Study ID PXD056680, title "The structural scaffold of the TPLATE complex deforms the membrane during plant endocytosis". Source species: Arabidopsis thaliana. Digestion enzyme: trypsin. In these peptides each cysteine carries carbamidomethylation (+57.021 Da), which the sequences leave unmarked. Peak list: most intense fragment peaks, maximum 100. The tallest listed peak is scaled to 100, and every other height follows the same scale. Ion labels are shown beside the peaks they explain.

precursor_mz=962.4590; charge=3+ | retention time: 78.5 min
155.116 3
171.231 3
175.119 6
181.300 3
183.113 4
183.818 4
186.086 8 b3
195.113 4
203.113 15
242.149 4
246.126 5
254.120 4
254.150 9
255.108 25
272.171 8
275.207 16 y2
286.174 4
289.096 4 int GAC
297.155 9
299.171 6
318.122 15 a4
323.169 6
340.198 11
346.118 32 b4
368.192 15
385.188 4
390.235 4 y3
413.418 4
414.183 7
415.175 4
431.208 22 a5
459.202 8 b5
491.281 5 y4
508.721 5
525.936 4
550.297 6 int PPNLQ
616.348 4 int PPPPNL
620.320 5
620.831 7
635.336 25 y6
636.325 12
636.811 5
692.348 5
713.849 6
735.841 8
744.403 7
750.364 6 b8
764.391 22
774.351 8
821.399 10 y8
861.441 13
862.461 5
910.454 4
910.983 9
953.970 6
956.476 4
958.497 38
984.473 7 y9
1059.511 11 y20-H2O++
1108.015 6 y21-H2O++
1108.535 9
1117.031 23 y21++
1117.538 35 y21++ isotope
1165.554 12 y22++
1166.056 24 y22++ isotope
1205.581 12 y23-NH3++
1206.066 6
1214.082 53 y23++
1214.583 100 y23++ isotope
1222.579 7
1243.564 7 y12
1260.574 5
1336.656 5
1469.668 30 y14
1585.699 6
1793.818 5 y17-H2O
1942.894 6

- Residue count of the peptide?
  28 amino acid residues.

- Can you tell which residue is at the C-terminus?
  Lysine, written K.

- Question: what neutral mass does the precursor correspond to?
  2884.355 Da, the result of (m/z minus 1.00728) times 3.

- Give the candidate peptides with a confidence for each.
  {"GGACIPPPPNLQVDPETGTYADGSTDKK": 0.99}